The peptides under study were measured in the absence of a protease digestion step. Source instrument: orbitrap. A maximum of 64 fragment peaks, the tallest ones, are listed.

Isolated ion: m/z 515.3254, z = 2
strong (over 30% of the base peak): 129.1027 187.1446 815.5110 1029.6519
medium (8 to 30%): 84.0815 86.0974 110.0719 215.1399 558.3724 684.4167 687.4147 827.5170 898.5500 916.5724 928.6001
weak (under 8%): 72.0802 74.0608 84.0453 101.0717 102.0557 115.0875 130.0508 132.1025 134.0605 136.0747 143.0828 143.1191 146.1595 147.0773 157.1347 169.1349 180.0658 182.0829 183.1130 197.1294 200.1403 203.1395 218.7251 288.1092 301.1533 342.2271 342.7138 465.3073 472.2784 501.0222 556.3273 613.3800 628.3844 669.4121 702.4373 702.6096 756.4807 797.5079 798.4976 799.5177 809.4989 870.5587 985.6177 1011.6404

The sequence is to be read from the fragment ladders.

The precursor has m/z 515.3254 and charge 2+, which gives a neutral mass of 1028.636 Da.

y ladder (C-terminus first), start = water + proton (19.018):
y1 132.1025: +113.0847 = L/I
y2 203.1395: +71.0370 = A
y 558.3724: +355.2329 = an open gap
y 687.4147: +129.0423 = E
y 815.5110: +128.0963 = K
y 928.6001: +113.0891 = L/I
From the final y ion to the whole peptide (MH+): 101.04 = T

From a start of one proton (1.007), the b ions read from the N-terminal end:
b2 215.1399: +214.1326 = perhaps L/I + T (order unknown)
b4 472.2784: +257.1385 = perhaps E + K, or R + T (order unknown)
b5 628.3844: +156.1060 = R
b6 756.4807: +128.0963 = K
b7 827.5170: +71.0363 = A
b8 898.5500: +71.0330 = A
From the last b ion up to MH+ less water: 113.08 = L/I

With a calculated mass of 1028.634 Da, TLKERKAAI is the matched peptide. Telling L from I takes more than these masses.

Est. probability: 0.99
Labelled peaks:
74.0608,a1
84.0453,imm. E-H2O
84.0815,imm. K-NH3
86.0974,imm. L/I
102.0557,imm. E
115.0875,internal AA-CO
132.1025,y1
143.0828,internal AA
187.1446,a2
197.1294,b2-H2O
200.1403,internal KA
203.1395,y2
215.1399,b2
472.2784,b4
558.3724,y5
628.3844,b5
669.4121,y6-H2O
687.4147,y6
756.4807,b6
797.5079,y7-H2O
798.4976,y7-NH3
799.5177,a7
809.4989,b7-H2O
815.5110,y7
827.5170,b7
870.5587,a8
898.5500,b8
928.6001,y8
1029.6519,precursor